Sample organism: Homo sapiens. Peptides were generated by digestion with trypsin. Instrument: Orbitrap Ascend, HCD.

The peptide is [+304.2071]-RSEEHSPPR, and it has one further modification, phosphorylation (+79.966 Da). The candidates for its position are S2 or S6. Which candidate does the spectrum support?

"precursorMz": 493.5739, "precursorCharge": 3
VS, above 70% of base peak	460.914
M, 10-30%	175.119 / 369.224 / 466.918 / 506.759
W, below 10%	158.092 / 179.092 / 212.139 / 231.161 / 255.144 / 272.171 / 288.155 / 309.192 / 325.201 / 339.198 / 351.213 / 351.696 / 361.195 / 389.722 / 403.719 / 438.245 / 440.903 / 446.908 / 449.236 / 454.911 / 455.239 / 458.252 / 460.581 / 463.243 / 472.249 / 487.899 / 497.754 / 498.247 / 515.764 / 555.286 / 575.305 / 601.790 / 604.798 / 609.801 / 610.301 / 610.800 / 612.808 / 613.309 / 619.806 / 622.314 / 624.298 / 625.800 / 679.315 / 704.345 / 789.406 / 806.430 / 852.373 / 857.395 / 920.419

The modification is placed on S6, which gives [+304.2071]-RSEEHS[+79.9663]PPR. A fit to b_3++ at 339.198, b_4++ at 403.719 and b_5++ at 472.249 is obtained with S6 and not with S2.

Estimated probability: 0.99
Identified fragments: y_1+ +R at 175.119, y_2+ +P at 272.171, y_3+ +P at 369.224, b_1++ +[+304.2071]-R at 231.161, b_3++ +SE at 339.198, b_4+ +E at 806.430, b_4++ at 403.719, b_5++ +H at 472.249, y_1-NH3+ at 158.092, y_2-NH3+ at 255.144, y_3-H2O+ at 351.213, y_4-H3PO4+ at 438.245, y_5-H3PO4+ at 575.305, y_5-H3PO4++ at 288.155, y_6-H3PO4+ at 704.345, y_8-H3PO4+ at 920.419, b_4-NH3+ at 789.406, b_5-H2O++ at 463.243, b_6-H3PO4++ at 506.759, b_7-H3PO4++ at 555.286, precursor-H3PO4+++ at 460.914, precursor-NH3+++ at 487.899